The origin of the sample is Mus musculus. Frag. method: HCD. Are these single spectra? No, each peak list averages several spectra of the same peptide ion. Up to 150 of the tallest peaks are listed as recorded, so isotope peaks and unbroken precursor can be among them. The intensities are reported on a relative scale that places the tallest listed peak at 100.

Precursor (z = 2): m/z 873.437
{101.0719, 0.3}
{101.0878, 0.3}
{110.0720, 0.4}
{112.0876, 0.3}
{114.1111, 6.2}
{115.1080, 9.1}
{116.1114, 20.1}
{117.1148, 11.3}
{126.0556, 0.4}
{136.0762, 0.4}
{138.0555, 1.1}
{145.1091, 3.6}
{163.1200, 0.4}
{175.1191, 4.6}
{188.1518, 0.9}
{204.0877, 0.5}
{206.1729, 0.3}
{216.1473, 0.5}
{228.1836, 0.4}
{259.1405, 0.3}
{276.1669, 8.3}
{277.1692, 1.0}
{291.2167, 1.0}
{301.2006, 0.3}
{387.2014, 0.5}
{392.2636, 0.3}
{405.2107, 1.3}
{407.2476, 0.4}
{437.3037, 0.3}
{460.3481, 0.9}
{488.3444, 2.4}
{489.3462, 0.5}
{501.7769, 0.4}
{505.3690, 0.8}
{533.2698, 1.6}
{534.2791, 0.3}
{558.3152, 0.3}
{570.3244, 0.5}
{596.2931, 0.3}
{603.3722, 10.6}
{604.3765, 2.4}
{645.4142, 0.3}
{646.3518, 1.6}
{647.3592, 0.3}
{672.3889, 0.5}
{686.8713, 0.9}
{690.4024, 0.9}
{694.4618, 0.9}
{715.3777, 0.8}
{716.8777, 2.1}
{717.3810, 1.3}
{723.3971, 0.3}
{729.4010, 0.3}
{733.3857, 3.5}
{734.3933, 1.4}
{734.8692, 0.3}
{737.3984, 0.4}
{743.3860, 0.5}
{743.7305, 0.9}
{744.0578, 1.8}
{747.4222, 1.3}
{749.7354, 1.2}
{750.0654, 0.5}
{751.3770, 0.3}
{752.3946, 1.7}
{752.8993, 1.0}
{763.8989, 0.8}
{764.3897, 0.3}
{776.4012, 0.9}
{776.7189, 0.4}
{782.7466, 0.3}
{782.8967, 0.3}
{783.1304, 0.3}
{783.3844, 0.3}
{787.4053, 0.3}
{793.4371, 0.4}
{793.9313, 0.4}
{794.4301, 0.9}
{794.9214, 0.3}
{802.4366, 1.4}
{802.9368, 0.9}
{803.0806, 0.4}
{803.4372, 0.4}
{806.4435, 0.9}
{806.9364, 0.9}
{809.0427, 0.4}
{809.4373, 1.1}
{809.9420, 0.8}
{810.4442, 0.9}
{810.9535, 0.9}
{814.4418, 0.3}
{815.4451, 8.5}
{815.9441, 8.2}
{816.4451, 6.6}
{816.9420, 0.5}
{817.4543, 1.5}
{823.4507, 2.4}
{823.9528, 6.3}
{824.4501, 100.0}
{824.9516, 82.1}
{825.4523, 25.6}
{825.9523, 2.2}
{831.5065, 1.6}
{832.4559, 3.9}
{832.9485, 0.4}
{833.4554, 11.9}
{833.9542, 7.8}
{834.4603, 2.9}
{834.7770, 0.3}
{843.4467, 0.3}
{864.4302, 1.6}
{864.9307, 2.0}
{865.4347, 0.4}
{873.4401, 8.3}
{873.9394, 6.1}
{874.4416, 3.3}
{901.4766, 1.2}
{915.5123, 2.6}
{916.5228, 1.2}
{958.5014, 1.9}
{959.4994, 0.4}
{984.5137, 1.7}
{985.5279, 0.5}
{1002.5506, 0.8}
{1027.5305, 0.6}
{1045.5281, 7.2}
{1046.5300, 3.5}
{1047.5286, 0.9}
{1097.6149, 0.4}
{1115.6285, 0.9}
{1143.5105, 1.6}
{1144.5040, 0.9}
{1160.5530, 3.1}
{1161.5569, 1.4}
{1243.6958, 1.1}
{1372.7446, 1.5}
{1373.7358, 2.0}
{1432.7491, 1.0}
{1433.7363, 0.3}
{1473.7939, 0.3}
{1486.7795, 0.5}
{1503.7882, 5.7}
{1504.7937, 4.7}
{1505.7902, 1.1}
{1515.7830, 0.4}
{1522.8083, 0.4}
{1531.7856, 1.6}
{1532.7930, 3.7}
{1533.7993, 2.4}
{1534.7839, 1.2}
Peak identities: {"175.12": "y1 +R", "276.17": "y2 +T", "405.21": "y3 +E", "533.27": "y4 +Q", "646.35": "y5 +L", "733.39": "y6 +S", "832.46": "y7 +V", "1143.51": "y10 +SGS(+79.97)", "216.15": "b1 +(+144.10)-A", "488.34": "b2 +K(+144.10)", "603.37": "b3 +D", "690.40": "b4 +S", "747.42": "b5 +G", "259.14": "y2-NH3", "387.20": "y3-H2O", "715.38": "y6-H2O", "814.44": "y7-H2O", "901.48": "y8-H3PO4", "958.50": "y9-H3PO4", "1045.53": "y10-H3PO4", "1160.55": "y11-H3PO4", "1432.75": "y12-H3PO4", "716.88": "y12-H3PO4++", "672.39": "b4-H2O", "915.51": "b7-H3PO4", "1002.55": "b8-H3PO4", "501.78": "b8-H3PO4++", "1115.63": "b9-H3PO4", "558.32": "b9-H3PO4++", "1243.70": "b10-H3PO4", "1372.74": "b11-H3PO4", "686.87": "b11-H3PO4++", "1473.79": "b12-H3PO4", "737.40": "b12-H3PO4++", "188.15": "a1", "460.35": "a2", "824.45": "precursor-H3PO4++", "864.43": "precursor-H2O++", "864.93": "precursor-NH3++", "873.44": "precursor++", "101.07": "imm Q", "112.09": "imm R-NH3", "145.11": "intact tag", "114.11": "reporter", "115.11": "reporter", "116.11": "reporter", "117.11": "reporter", "277.17": "y2 iso1", "489.35": "b2 iso1", "534.28": "y4 iso1", "604.38": "b3 iso1", "647.36": "y5 iso1", "717.38": "y12-H3PO4++ iso1", "734.39": "y6 iso1", "824.95": "precursor-H3PO4++ iso1", "825.45": "precursor-H3PO4++ iso2", "825.95": "precursor-H3PO4++ iso3", "865.43": "precursor-NH3++ iso1", "873.94": "precursor++ iso1", "874.44": "precursor++ iso2", "916.52": "b7-H3PO4 iso1", "959.50": "y9-H3PO4 iso1", "1046.53": "y10-H3PO4 iso1", "1047.53": "y10-H3PO4 iso2", "1144.50": "y10 iso1", "1161.56": "y11-H3PO4 iso1", "1373.74": "b11-H3PO4 iso1", "1433.74": "y12-H3PO4 iso1"}
Likeliest peptide: (+144.10)-AK(+144.10)DSGS(+79.97)VSLQETR 0.98
Modified residues: an iTRAQ 4-plex tag on the N-terminus, an iTRAQ 4-plex tag on K2 and phosphorylation on S6; Elemental formula: C63[13C]6H121N20[15N]2O28P; Calculated monoisotopic mass: 1744.8600 Da; Source protein: STE20-like serine/threonine-protein kinase (Slk, O54988)